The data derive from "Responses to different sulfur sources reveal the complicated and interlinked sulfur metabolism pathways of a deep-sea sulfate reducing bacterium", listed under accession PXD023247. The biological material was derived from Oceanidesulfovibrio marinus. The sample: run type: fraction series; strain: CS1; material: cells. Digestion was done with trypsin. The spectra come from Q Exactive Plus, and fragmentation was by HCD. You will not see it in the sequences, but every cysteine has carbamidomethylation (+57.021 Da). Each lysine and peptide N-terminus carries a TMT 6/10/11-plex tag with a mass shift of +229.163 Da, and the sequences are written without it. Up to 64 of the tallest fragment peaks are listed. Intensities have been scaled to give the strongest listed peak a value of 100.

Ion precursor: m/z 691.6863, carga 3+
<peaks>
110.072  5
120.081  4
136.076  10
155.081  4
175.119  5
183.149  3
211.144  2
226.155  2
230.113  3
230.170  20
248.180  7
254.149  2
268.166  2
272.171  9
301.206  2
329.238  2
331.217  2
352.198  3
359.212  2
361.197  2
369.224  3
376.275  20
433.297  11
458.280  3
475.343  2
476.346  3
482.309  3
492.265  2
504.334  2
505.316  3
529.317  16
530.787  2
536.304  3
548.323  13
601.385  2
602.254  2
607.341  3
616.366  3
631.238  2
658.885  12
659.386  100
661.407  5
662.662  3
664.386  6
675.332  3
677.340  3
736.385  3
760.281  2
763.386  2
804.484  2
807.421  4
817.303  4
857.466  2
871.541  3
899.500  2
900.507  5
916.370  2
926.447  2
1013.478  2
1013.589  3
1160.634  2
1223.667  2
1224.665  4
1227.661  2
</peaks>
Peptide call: DLSM(+15.99)AYSPGVAEACK (prob. 0.90)
Mods: oxidation on M4
Formula: C83[13C]8H147N19[15N]2O29S2
Calculated monoisotopic mass: 2072.0324 Da
Matched intensity: 20%
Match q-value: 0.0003
Residues whose order the peaks leave open: D1-L2, S3-A5, P8-V10
Annotation:
- 376.275: y1 +K
- 536.304: y2 +C
- 607.341: y3 +A
- 736.385: y4 +E
- 807.421: y5 +A
- 530.787: y8++ +PGV
- 458.280: b2 +DL
- 763.386: b5 +SM(+15.99)A
- 926.447: b6 +Y
- 1013.478: b7 +S
- 136.076: immonium Y
- 230.170: whole tag